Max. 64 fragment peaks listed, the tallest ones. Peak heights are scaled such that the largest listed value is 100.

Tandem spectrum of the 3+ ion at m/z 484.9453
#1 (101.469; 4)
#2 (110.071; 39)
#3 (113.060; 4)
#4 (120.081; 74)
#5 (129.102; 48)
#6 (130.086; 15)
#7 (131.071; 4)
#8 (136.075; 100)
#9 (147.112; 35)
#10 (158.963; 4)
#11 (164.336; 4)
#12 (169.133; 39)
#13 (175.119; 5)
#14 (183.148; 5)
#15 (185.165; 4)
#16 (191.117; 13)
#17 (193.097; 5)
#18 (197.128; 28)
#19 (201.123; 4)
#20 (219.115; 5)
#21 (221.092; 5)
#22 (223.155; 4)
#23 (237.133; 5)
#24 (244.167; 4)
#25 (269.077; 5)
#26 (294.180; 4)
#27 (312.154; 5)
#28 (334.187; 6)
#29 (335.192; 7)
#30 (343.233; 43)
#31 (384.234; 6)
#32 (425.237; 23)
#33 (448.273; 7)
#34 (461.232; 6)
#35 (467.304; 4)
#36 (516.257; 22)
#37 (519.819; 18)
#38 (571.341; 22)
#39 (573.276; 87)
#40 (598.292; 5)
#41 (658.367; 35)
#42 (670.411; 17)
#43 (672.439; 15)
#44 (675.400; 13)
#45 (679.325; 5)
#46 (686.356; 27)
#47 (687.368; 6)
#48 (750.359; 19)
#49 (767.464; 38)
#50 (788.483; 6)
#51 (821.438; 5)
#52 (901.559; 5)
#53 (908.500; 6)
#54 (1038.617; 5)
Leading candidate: RFPDGIPVLDPVK (high, 99%)
PTMs: none
Molecular formula: C68H109N17O18
Explained intensity: 61%
Bonds covered: 7 of 12
Protein: ATP-dependent RNA helicase DOB1 (MTR4, P47047)
Position in protein: 800-812
Protein's organism: Saccharomyces cerevisiae
Measured neutral mass: 1451.814 Da
Stretches of unproven order: R1-D4, L9-D10, P11-V12
Fragment annotation: 147.112 -> y1, 343.233 -> y3, 571.341 -> y5, 670.411 -> y6, 767.464 -> y7, 384.234 -> y7++, 516.257 -> b4, 573.276 -> b5, 686.356 -> b6, 129.102 -> y1-H2O, 130.086 -> y1-NH3, 658.367 -> a6, 169.133 -> int PV-CO, 197.128 -> int PV, 312.154 -> int DPV, 425.237 -> int PVLD, 120.081 -> imm F

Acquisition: Organism of origin: Saccharomyces cerevisiae. Recorded for this sample: material: whole cell lysate, affinity pulldown eluate; medium: YPD; time: mid-exponential phase. Protein cleavage by trypsin. Spectra were acquired on Q Exactive.